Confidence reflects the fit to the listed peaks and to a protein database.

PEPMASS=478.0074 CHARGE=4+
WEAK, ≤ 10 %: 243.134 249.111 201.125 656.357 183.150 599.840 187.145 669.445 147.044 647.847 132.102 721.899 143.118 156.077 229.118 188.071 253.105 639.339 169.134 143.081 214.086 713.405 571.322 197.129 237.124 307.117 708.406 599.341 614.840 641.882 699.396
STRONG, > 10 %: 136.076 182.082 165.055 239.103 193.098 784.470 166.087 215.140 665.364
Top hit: AKRVTIDKDNSTIVEGY
Confidence: almost certain
PTMs: none | Formula: C82H137N23O29 | Cleavages seen: 8 of 16 | Source protein: Chaperonin GroEL (groEL, A0A0K2G9S5) | Location: 319-335 | Taxon: Nitrospira moscoviensis | Observed mass: 1908.000 Da | Peptide ends: one end was not made by the enzyme | Order not shown by the fragments: A1-I6, K8-N10, V14-E15
Labelled peaks: 182.082: y1 +Y, 239.103: y2 +G, 669.445: b6, 784.470: b7 +D, 571.322: b10++ +KDN, 614.840: b11++ +S, 665.364: b12++ +T, 721.899: b13++ +I, 656.357: b12-H2O++, 187.145: internal-TI-CO, 197.129: internal-TI-H2O, 201.125: internal-VT, 215.140: internal-TI, 229.118: internal-ID, 136.076: imm Y

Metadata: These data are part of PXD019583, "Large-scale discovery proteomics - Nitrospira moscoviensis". Organism of origin: Nitrospira moscoviensis. Sample conditions: strain: M-1; genome: NZ_CP011801.1; material: cells; medium: NOB mineral salts medium with nitrite; setting: membrane bioreactor, steady state; extract: membrane protein fraction (DDM solubilised). Proteins were cut into peptides with chymotrypsin. Acquired on Q Exactive.